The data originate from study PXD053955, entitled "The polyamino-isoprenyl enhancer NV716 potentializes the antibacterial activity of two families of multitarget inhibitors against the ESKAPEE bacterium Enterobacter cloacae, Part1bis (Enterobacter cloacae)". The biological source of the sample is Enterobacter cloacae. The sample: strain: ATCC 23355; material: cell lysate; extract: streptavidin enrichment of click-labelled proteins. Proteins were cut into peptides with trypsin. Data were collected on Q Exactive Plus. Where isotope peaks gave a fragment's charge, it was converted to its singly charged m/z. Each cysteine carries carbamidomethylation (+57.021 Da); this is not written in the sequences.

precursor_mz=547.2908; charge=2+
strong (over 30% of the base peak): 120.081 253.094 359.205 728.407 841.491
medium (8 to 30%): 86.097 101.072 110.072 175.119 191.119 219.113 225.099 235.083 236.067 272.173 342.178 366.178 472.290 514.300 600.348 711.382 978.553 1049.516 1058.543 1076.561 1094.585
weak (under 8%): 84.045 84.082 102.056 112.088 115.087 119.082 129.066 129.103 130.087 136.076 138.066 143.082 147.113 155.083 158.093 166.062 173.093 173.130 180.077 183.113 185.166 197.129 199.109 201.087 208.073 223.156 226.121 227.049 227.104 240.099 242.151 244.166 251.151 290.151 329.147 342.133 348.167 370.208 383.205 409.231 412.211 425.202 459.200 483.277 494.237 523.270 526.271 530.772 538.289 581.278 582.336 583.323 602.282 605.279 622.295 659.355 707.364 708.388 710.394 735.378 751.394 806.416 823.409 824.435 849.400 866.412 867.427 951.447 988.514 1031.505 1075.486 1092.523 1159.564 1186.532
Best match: DHLQQIPSR (confidence 99%)
Modifications: none; Calculated monoisotopic mass: 1092.5676 Da; Error: -0.5 ppm; Share of listed intensity explained: 59%; Bonds covered: 7 of 8; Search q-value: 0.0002; Order not shown by the fragments: P7-S8
Ions assigned: 84.05 = imm(Q-NH3), 86.10 = imm(L/I), 101.07 = imm(Q), 110.07 = imm(H), 112.09 = imm(R-NH3), 158.09 = y1-NH3+, 175.12 = y1+, 223.16 = internal-HL-CO, 225.10 = a2+, 235.08 = b2-H2O+, 242.15 = internal-LQ, 251.15 = internal-HL, 253.09 = b2+, 342.18 = y3-NH3+, 348.17 = b3-H2O+, 359.21 = y3+, 366.18 = b3+, 370.21 = internal-LQQ, 472.29 = y4+, 494.24 = b4+, 538.29 = prec-H2O++, 582.34 = y5-H2O+, 583.32 = y5-NH3+, 600.35 = y5+, 622.30 = b5+, 710.39 = y6-H2O+, 711.38 = y6-NH3+, 728.41 = y6+, 735.38 = b6+, 841.49 = y7+, 978.55 = y8+